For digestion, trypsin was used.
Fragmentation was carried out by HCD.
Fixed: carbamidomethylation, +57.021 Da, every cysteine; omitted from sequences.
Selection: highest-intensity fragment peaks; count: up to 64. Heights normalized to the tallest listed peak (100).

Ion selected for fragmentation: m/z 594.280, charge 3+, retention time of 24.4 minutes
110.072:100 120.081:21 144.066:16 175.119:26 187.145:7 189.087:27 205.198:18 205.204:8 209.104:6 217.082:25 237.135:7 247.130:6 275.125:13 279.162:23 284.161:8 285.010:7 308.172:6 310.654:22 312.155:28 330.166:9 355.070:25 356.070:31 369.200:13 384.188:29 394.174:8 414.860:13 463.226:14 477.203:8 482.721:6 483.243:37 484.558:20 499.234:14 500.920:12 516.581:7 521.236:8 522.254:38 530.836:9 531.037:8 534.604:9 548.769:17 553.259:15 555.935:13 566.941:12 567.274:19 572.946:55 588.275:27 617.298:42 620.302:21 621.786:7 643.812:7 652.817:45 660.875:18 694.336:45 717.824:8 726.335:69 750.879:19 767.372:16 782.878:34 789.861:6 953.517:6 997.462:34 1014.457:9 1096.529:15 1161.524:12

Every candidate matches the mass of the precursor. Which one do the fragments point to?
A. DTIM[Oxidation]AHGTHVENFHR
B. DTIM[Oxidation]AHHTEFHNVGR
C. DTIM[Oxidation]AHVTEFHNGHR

DTIM[Oxidation]AHVTEFHNGHR, option C. Matches among the b and y ions: 10 for A, 10 for B and 20 for C.

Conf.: 0.99
Annotated peaks: 110.072 (imm(H)), 726.335 (y12++), 572.946 (prec-CH4SO+++), 694.336 (y12-CH4SO++), 652.817 (y11++), 617.298 (y10++), 522.254 (y13+++), 483.243 (y4), 997.462 (y8), 782.878 (y13++), 384.188 (y6++), 312.155 (b3-H2O), 588.275 (prec-H2O+++), 189.087 (a2), 175.119 (y1), 217.082 (b2), 310.654 (y5++), 620.302 (y5), 120.081 (imm(F)), 484.558 (y12+++), 750.879 (y13-CH4SO++), 548.769 (y9++), 767.372 (y6), 1096.529 (y9), 499.234 (y8++), 555.935 (y14+++), 369.200 (y3), 1161.524 (b10), 330.166 (b3), 1014.457 (b9), 477.203 (b4), 717.824 (y12-NH3++), 643.812 (y11-H2O++), 237.135 (internal-HV), 308.172 (internal-AHV), 209.104 (internal-AH)